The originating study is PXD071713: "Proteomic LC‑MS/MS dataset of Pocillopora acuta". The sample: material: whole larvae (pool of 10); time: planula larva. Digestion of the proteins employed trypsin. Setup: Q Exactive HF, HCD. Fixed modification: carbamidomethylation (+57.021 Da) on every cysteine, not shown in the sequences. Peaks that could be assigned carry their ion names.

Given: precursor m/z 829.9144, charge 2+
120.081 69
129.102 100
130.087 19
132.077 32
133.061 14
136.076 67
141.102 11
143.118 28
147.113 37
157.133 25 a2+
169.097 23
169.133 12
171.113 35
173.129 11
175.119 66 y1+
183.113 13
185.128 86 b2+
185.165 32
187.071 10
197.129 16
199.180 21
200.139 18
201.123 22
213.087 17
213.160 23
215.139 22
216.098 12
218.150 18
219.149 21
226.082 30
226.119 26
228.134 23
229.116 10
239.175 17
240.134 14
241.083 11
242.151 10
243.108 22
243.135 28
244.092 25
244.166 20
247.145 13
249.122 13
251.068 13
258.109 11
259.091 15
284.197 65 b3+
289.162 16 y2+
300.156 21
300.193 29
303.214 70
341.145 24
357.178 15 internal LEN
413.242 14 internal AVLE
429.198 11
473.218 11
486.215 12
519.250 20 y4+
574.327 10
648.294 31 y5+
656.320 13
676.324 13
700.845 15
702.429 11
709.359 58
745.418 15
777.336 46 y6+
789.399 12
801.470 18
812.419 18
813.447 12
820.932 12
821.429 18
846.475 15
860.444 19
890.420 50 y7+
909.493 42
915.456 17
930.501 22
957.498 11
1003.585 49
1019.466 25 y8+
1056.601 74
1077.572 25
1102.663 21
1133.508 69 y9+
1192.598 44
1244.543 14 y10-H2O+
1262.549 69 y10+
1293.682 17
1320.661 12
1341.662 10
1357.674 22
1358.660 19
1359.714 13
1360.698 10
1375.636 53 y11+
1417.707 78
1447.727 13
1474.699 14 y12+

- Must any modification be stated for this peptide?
  Negative.

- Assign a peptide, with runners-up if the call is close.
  {"IAVLENELEETENR": 0.99}
Probable second peptide in the scan: VISSGCPLTTADIVAR, 2+, precursor 830.44. Ions: b2+ 213.160, b3+ 300.193, y7+ 745.418, b9+ 915.456, y10+ 1056.601, y14+ 1447.727